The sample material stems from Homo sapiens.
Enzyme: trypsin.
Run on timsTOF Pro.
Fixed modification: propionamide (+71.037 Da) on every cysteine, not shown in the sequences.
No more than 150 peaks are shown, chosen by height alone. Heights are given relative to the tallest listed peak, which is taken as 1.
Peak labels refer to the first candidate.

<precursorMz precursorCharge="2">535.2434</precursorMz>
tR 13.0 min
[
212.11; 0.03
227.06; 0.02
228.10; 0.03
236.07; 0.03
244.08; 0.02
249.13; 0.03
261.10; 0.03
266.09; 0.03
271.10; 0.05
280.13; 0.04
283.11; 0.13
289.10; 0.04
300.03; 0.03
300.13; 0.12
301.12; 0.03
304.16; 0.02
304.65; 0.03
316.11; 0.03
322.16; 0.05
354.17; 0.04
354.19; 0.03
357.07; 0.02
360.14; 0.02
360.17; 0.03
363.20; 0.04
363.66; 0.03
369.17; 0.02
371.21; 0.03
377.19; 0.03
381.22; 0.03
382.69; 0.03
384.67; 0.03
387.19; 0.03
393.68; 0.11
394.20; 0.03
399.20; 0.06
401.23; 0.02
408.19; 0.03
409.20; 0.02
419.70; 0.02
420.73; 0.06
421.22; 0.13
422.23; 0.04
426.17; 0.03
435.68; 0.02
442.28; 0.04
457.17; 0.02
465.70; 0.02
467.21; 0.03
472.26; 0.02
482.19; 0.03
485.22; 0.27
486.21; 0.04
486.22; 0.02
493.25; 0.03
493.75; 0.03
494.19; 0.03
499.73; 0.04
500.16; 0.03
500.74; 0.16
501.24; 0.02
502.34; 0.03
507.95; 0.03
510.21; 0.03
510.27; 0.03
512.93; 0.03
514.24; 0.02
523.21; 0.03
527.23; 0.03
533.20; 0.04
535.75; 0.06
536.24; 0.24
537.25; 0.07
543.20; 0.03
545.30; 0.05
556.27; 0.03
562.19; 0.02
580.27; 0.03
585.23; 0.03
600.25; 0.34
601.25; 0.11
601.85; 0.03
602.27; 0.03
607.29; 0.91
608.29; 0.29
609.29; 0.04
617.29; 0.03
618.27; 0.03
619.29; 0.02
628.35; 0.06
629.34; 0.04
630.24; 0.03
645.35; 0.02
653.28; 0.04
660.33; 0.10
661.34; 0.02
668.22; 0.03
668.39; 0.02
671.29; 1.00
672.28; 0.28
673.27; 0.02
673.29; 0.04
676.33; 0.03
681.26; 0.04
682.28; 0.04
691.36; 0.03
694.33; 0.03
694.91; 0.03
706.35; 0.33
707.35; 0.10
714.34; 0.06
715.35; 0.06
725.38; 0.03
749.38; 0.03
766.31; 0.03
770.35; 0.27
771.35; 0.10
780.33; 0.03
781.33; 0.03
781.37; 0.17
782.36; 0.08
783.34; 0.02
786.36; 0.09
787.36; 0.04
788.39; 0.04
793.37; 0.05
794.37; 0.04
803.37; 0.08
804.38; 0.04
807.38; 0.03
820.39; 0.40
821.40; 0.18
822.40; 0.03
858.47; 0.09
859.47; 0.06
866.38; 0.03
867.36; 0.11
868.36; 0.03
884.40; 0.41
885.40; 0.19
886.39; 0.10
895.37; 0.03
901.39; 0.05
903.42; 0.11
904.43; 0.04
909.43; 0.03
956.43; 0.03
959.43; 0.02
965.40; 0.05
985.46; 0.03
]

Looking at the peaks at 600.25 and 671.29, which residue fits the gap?
Gap: 71.04 | Match: alanine (A) | Residue mass: 71.04

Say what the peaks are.
322.16 y2 | 485.22 y3 | 600.25 y4 | 671.29 y5 | 770.35 y6 | 884.40 y7 | 300.13 b3 | 399.20 b4 | 895.37 b8 | 421.22 y3-CH4SO | 467.21 y3-H2O | 607.29 y5-CH4SO | 653.28 y5-H2O | 706.35 y6-CH4SO | 820.39 y7-CH4SO | 866.38 y7-H2O | 867.36 y7-NH3 | 283.11 b3-NH3 | 422.23 y3-CH4SO 13C | 486.22 y3 13C | 601.25 y4 13C | 608.29 y5-CH4SO 13C | 672.28 y5 13C | 707.35 y6-CH4SO 13C | 771.35 y6 13C | 821.40 y7-CH4SO 13C | 822.40 y7-CH4SO 13C2 | 868.36 y7-NH3 13C | 885.40 y7 13C

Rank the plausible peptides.
GQNVADYM[+15.9949]R (confidence 0.99)